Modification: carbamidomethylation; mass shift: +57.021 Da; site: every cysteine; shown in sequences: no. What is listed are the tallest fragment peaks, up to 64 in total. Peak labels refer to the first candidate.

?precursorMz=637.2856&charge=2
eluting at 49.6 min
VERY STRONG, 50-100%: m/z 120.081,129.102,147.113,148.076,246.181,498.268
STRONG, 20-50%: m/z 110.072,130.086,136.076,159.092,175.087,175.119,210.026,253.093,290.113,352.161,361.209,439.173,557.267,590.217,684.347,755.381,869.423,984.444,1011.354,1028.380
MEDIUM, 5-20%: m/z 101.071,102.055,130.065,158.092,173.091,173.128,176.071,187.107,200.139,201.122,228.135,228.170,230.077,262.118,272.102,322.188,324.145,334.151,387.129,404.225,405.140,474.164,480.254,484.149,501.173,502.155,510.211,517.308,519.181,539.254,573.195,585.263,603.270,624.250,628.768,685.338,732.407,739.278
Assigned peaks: 147.113 y1; 246.181 y2; 361.209 y3; 498.268 y4; 684.347 y5; 755.381 y6; 869.423 y7; 984.444 y8; 176.071 b1; 290.113 b2; 405.140 b3; 519.181 b4; 590.217 b5; 1028.380 b8; 129.102 y1-H2O; 130.086 y1-NH3; 228.170 y2-H2O; 480.254 y4-H2O; 272.102 b2-H2O; 387.129 b3-H2O; 501.173 b4-H2O; 502.155 b4-NH3; 573.195 b5-NH3; 1011.354 b8-NH3; 148.076 a1; 262.118 a2; 628.768 parent-NH3++; 230.077 internal ND; 253.093 internal HD; 324.145 internal WH; 352.161 internal HDV; 439.173 internal WHD; 510.211 internal AWHD; 110.072 H immonium; 120.081 F immonium; 159.092 W immonium
Shortlist:
  (fo)-FNDNAWHDVK [0.90]
Elemental formula: C57H76N16O18 | Error: +3.4 ppm | Bonds covered: 9 of 9 | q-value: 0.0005 | Precursor neutral mass: 1272.557 Da | Stretches of unproven order: none

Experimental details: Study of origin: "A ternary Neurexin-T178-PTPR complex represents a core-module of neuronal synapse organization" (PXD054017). Species listed for the study: Mus musculus and Rattus norvegicus. Digestion enzyme: trypsin.